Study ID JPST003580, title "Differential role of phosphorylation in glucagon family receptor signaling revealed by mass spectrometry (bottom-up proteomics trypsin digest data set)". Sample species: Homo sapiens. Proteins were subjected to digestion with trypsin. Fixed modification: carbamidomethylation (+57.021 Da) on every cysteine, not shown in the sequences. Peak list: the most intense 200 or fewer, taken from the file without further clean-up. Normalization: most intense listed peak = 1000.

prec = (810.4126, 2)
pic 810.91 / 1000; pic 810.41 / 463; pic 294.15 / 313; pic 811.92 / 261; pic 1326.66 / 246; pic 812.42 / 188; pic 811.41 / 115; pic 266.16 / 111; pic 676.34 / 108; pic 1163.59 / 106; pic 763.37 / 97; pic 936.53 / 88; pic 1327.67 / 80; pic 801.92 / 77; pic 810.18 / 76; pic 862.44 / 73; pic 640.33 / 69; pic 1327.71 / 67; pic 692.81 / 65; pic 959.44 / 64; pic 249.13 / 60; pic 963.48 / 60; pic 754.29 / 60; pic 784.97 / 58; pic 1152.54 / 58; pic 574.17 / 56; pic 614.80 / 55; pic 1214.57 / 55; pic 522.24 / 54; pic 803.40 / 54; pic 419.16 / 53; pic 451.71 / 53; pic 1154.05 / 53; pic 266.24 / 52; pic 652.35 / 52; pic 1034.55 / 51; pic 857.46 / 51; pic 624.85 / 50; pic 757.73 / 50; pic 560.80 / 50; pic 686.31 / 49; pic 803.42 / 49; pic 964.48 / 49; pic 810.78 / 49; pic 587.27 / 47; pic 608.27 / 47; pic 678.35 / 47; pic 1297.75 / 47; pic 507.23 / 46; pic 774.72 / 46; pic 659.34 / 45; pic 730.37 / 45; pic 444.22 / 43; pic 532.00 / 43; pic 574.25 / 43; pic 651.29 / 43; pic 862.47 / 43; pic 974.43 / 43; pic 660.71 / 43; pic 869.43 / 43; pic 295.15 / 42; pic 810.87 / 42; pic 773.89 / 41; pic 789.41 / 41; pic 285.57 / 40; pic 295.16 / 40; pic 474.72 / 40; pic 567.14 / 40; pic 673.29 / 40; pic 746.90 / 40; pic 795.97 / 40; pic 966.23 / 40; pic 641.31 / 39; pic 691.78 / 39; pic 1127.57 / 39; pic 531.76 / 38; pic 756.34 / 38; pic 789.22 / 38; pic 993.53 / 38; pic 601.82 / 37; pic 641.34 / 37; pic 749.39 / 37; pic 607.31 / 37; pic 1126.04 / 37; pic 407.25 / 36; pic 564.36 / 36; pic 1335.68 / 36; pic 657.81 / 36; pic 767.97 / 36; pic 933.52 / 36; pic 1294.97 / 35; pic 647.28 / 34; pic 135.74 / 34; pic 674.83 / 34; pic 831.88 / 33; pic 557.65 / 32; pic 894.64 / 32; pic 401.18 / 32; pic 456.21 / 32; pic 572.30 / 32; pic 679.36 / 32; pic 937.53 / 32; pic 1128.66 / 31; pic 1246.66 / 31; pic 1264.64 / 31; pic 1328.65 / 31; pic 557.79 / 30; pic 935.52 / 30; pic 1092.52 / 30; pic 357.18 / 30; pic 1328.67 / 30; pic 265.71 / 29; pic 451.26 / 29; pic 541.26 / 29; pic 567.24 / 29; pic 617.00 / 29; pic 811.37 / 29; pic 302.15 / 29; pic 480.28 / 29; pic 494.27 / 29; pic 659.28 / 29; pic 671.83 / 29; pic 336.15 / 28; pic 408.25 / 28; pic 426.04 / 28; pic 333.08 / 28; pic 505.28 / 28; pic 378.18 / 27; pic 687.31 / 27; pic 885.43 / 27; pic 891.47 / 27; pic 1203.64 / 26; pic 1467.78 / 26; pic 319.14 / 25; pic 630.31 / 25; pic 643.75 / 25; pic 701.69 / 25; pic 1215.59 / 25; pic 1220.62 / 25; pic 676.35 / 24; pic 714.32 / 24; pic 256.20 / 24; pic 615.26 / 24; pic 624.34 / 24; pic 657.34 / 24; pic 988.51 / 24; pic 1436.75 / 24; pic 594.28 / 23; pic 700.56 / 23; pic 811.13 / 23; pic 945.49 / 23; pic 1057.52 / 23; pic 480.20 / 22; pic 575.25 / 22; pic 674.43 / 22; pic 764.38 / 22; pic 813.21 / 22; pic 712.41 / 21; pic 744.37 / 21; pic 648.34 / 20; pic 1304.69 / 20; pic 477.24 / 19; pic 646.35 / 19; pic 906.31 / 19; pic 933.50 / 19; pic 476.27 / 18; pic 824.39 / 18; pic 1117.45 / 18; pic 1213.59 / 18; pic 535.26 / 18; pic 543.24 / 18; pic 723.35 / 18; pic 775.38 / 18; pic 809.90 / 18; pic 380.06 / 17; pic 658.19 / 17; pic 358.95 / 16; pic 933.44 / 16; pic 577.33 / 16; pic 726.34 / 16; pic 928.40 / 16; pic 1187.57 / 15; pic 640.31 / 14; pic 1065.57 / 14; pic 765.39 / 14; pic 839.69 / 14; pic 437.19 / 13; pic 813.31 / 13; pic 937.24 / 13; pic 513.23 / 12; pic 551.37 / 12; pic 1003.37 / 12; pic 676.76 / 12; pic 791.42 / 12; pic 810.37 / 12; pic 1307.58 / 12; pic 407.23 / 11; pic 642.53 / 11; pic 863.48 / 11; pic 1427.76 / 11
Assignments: none made
Interpretation: none found